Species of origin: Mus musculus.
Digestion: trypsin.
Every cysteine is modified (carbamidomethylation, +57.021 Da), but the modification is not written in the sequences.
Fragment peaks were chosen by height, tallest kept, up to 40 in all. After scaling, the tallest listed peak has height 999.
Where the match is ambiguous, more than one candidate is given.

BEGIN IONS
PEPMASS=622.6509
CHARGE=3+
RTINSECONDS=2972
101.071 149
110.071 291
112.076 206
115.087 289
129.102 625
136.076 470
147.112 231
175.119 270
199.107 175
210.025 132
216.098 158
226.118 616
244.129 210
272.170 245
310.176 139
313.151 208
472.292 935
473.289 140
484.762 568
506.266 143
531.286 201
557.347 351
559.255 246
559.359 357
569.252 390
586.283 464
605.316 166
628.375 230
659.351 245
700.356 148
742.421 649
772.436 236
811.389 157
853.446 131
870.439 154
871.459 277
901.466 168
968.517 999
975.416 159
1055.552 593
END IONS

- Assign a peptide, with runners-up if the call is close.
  {"DKVENPQSPENK[+27.9949]PLRS": 0.90}

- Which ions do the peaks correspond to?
  101.071 is imm Q, 216.098 is QS internal, 226.118 is b2-H2O, 244.129 is b2, 313.151 is PQS internal, 472.292 is y4, 484.762 is y8++, 569.252 is b5-NH3, 586.283 is b5, 628.375 is y5, 742.421 is y6, 811.389 is b7, 853.446 is y7-H2O, 871.459 is y7, 968.517 is y8, 1055.552 is y9

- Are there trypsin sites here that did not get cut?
  The chain stayed uncut after K2 and R15, which makes 2.

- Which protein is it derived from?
  Cadherin-17 (Cdh17, Q9R100), residues 812 to 827.

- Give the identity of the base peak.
  m/z: 968.517 | Ion: y8 | Description: the last 8 residues (PENKPLRS), charge 1+